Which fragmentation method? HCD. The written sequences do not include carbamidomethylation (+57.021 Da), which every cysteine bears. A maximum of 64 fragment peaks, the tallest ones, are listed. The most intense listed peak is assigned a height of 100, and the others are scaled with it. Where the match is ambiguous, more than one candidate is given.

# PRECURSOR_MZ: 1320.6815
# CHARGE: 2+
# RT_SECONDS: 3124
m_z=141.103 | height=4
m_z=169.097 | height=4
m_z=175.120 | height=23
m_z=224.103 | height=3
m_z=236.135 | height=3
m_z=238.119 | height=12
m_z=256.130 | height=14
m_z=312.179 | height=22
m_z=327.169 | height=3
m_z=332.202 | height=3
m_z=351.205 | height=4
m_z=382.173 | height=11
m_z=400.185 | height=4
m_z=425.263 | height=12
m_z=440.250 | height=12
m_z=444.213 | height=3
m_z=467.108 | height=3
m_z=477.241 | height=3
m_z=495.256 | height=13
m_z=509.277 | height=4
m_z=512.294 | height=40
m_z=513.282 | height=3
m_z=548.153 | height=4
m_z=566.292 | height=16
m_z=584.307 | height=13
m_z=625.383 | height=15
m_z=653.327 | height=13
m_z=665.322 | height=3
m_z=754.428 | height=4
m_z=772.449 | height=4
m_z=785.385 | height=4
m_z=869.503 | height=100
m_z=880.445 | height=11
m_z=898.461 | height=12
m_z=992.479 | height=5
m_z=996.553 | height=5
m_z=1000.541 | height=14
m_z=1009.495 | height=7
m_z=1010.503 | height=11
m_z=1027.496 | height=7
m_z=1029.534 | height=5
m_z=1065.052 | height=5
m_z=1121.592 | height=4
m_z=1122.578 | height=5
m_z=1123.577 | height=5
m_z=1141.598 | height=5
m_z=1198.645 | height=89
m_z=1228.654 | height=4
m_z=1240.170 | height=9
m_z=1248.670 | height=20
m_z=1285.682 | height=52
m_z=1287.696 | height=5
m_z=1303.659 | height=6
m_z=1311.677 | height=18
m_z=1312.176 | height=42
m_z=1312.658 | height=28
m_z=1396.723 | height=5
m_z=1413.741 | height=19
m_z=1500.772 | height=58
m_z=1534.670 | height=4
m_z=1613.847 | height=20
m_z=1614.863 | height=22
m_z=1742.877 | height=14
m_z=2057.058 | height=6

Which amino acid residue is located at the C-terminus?
The residue is arginine (R).

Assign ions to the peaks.
y1 +R: 175.12
y2 +H: 312.18
y3 +L: 425.26
y4 +S: 512.29
y5 +L: 625.38
y6 +F: 772.45
y7 +P: 869.50
y8 +M: 1000.54
y10 +PT: 1198.65
y11 +S: 1285.68
y12 +Q: 1413.74
y13 +S: 1500.77
y14 +I: 1613.85
y15 +E: 1742.88
y18 +SNL: 2057.06
y23^2: 1248.67
b5: 400.19
b7 +LA: 584.31
b9 +SN: 785.39
b10 +L: 898.46
b11 +E: 1027.50
y6-H2O: 754.43
y12-NH3: 1396.72
b3-H2O: 224.10
b5-H2O: 382.17
b6-H2O: 495.26
b7-H2O: 566.29
b8-H2O: 653.33
b10-H2O: 880.45
b11-H2O: 1009.50
b12-H2O: 1122.58
b12-NH3: 1123.58
p-H2O^2: 1311.68
p-NH3^2: 1312.18
PA-CO internal: 141.10
PA internal: 169.10
SPA-H2O internal: 238.12
SPA internal: 256.13
PASLA internal: 440.25
SNLE internal: 444.21
y14 M+1: 1614.86

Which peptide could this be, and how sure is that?
GSPASLASNLEISQSPTMPFLSLHR
Confidence: secure